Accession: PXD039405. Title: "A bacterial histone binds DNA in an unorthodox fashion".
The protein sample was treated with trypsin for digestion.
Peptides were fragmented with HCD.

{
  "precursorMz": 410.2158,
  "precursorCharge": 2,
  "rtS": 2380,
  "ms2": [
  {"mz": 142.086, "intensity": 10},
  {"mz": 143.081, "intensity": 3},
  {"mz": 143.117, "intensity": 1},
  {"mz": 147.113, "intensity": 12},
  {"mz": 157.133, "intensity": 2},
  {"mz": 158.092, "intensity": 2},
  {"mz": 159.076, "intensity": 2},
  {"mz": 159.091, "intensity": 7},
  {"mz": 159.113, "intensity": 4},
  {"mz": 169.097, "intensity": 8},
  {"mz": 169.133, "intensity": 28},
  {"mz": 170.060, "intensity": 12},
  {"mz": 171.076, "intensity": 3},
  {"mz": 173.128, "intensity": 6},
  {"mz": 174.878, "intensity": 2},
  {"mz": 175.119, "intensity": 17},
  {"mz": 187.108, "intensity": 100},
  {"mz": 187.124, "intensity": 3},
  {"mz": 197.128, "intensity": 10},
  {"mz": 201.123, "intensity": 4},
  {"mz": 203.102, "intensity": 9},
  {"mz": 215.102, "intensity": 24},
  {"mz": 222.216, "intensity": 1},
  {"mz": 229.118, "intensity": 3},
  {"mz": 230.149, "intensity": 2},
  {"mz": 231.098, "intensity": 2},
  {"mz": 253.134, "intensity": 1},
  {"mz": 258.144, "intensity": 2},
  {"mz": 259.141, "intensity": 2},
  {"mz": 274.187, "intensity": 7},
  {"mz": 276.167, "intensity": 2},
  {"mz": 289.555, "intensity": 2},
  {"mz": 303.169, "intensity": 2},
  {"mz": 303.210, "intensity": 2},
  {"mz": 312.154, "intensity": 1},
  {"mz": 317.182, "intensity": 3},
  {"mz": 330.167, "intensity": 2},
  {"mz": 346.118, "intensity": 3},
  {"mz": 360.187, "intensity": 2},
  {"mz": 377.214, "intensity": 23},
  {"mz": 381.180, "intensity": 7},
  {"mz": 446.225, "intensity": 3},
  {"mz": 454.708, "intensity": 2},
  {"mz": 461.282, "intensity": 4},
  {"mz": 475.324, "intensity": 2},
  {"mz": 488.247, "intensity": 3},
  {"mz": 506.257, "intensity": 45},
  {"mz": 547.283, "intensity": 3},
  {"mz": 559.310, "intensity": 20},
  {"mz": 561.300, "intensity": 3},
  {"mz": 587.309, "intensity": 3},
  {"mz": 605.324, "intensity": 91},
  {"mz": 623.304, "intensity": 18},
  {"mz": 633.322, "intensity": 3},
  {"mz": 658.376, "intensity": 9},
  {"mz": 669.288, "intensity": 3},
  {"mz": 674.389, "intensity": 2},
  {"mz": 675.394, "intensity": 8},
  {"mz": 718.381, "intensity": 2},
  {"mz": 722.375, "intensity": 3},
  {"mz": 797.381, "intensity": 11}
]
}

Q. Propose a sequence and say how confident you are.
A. DVVETTR
Confidence: 98%
Could also be: n/a

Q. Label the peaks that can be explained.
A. y1-NH3 158.09, y1 175.12, a2 187.11, VE-CO internal 201.12, TT internal 203.10, b2 215.10, VE internal 229.12, ET internal 231.10, y2-NH3 259.14, y2 276.17, y5++ 303.17, VET-H2O internal 312.15, VET internal 330.17, y3-NH3 360.19, y3 377.21, y4-H2O 488.25, y4 506.26, y5-H2O 587.31, y5 605.32

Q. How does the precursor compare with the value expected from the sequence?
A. The calculated m/z is 410.2140, so the error is +4.4 ppm.

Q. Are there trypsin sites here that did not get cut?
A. No, none.